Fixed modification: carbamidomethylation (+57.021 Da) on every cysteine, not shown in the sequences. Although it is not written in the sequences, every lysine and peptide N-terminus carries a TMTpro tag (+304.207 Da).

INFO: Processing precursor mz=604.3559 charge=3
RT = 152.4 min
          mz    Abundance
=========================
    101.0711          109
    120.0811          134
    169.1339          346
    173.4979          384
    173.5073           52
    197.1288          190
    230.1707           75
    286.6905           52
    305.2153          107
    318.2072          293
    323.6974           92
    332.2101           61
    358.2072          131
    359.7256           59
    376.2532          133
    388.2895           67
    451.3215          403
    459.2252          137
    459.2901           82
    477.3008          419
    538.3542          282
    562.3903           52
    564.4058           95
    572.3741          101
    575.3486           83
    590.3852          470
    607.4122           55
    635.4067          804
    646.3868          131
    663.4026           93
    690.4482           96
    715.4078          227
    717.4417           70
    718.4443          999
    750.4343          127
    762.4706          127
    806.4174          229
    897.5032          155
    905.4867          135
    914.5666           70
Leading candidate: ATIQPVFDPSK (confidence 0.99)
Modified residues: only the fixed ones
Chemical formula: C71[13C]14H137N15[15N]4O23
Calculated mass: 1810.0486 Da
Intensity explained: 71%
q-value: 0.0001
Source protein: Filamin-C (Flnc, Q8VHX6)
Species: Mus musculus
Assignments:
b4	718.4443
y3	635.4067
b3	590.3852
b2	477.3008
y1	451.3215
internal PV-28	169.1339
y3^2	318.2072
y2	538.3542
internal PV	197.1288
y5	897.5032
internal PVFD	459.2252
imm. F	120.0811
b1	376.2532
y4	750.4343
imm. Q	101.0711
tag ion	305.2153
b3-18	572.3741
a4	690.4482
b2-18	459.2901
b6	914.5666
a3	562.3903

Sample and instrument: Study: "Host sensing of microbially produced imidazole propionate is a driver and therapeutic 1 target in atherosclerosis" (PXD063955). This sample is of Mus musculus origin. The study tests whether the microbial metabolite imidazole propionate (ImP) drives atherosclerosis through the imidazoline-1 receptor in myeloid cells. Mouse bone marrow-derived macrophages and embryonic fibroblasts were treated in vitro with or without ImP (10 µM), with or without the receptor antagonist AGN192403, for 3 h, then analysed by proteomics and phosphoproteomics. Enzyme used for proteolysis: trypsin. Spectra were recorded on Orbitrap Fusion using HCD fragmentation.